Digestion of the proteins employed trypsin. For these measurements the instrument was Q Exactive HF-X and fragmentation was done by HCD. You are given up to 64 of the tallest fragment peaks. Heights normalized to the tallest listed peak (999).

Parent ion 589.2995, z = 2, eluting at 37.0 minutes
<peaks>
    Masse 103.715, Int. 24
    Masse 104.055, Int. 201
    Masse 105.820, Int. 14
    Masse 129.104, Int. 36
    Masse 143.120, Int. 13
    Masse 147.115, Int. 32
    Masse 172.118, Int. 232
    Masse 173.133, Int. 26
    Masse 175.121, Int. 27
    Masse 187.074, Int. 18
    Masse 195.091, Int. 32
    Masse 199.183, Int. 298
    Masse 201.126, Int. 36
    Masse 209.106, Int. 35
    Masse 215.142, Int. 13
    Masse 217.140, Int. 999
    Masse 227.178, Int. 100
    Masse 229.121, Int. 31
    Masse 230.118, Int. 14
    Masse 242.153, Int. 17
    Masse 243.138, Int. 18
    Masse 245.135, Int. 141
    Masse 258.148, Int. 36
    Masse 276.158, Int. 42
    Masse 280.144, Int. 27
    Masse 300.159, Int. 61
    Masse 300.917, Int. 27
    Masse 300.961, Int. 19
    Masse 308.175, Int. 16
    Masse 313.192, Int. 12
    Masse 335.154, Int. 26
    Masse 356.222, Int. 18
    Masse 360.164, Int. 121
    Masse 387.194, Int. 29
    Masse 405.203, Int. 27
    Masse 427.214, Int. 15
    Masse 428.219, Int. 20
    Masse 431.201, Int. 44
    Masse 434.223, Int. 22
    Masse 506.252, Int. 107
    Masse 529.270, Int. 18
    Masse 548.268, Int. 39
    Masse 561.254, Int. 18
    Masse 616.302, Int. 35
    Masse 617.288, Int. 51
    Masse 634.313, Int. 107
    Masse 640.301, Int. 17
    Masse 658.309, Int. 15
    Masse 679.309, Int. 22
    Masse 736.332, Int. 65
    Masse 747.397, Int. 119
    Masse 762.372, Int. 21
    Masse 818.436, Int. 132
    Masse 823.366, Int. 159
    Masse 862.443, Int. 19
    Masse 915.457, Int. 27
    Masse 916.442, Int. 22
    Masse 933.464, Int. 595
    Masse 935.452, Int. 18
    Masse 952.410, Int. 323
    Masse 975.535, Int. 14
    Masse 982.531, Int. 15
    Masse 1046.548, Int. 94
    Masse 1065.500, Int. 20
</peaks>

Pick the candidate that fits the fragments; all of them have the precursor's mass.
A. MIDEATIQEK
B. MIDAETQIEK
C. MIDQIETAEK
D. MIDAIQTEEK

The peptide is MIDAIQTEEK (D). Matching b and y ions: 7 for A, 9 for B, 7 for C and 12 for D.

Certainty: almost certain
Explained peaks: 104.055 (immonium M), 129.104 (y(1)-H2O), 147.115 (y(1)), 187.074 (internal DA), 201.126 (internal ID-CO), 217.140 (a(2)), 229.121 (internal ID), 230.118 (internal QT), 242.153 (internal IQ), 245.135 (b(2)), 258.148 (y(2)-H2O), 276.158 (y(2)), 300.159 (internal IDA), 313.192 (internal AIQ), 360.164 (b(3)), 387.194 (y(3)-H2O), 405.203 (y(3)), 428.219 (internal DAIQ), 431.201 (b(4)), 506.252 (y(4)), 616.302 (y(5)-H2O), 617.288 (y(5)-NH3), 634.313 (y(5)), 747.397 (y(6)), 818.436 (y(7)), 915.457 (y(8)-H2O), 916.442 (y(8)-NH3), 933.464 (y(8)), 1046.548 (y(9))
Probably mixed in: LIESGMNVC(cam)R, 2+, precursor 589.79. Ions: 175.121 (y(1)), 227.178 (b(2)), 335.154 (y(2)), 356.222 (b(3)), 434.223 (y(3)), 548.268 (y(4)), 679.309 (y(5)), 736.332 (y(6)), 823.366 (y(7)), 952.410 (y(8)), 1065.500 (y(9))